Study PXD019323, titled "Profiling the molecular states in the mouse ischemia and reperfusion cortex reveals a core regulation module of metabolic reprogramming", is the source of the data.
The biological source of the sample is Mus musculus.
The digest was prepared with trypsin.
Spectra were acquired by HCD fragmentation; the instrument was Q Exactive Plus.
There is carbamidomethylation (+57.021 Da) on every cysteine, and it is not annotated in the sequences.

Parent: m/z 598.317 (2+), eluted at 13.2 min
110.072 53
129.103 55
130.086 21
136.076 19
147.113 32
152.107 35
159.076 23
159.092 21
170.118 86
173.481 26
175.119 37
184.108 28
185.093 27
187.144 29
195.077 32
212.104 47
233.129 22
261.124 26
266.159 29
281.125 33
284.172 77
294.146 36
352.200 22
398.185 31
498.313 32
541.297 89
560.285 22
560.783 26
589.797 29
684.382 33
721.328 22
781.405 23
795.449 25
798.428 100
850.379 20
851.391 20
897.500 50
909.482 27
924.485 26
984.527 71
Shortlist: {"NPSVNWK(hib)HK": 0.90}
Explained intensity: 60%
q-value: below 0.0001
Source protein: Exportin-2 (Cse1l, Q9ERK4)
Protein positions: 419-427
Taxon: Mus musculus
Observed mass: 1194.619 Da
Order not fixed by the main ion series: none
Peak labels: y1 +K 147.113 | y2 +H 284.172 | y3 +K(hib) 498.313 | y4 +W 684.382 | y5 +N 798.428 | y6 +V 897.500 | y7 +S 984.527 | y8²⁺ +P 541.297 | b2 +NP 212.104 | y1-H2O 129.103 | y1-NH3 130.086 | y5-NH3 781.405 | b2-NH3 195.077 | b3-H2O 281.125 | a2 184.108 | precursor-NH3²⁺ 589.797 | PS internal 185.093 | K(hib)H internal 352.200 | imm. H 110.072 | imm. W 159.092